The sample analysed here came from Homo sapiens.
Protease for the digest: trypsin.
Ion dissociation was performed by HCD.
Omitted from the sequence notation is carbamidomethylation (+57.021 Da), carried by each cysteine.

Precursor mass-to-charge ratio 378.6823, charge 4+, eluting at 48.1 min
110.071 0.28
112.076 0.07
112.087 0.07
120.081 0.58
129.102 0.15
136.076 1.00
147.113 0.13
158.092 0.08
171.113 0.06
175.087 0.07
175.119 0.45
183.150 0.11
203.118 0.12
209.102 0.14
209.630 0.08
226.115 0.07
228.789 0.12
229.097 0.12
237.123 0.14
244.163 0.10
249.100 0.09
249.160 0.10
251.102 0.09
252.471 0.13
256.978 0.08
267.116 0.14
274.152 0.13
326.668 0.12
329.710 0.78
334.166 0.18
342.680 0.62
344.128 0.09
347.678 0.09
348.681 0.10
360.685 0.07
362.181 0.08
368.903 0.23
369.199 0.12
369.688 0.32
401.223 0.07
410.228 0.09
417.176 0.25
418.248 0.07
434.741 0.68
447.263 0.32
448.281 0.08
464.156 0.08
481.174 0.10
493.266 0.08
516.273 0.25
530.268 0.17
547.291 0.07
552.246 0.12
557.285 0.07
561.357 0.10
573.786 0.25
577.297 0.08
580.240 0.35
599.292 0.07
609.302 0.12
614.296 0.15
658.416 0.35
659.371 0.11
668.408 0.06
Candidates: {"M(ox)FADYLAHESRR": 0.99}
Formula: C65H98N20O20S
Share of listed intensity explained: 57%
Bonds covered: 9 of 11
From protein: Coatomer subunit epsilon (COPE, O14579)
Species: Homo sapiens
Observed mass: 1510.700 Da
Residues whose order the peaks leave open: M1-F2, S10-R11
Peak annotations: immonium H 110.07 | immonium R-NH3 112.09 | immonium F 120.08 | immonium Y 136.08 | y(1)-NH3+ 158.09 | y(1)+ 175.12 | int. AH 209.10 | y(3)++ 209.63 | y(5)+++ 228.79 | y(6)+++ 252.47 | a(2)+ 267.12 | y(4)++ 274.15 | y(5)-NH3++ 334.17 | y(5)++ 342.68 | y(6)-NH3++ 369.69 | y(3)-NH3+ 401.22 | b(4)-CH4SO+ 417.18 | y(3)+ 418.25 | y(7)++ 434.74 | b(4)+ 481.17 | y(8)++ 516.27 | y(4)-NH3+ 530.27 | y(4)+ 547.29 | y(9)++ 573.79 | b(5)-CH4SO+ 580.24 | y(10)++ 609.30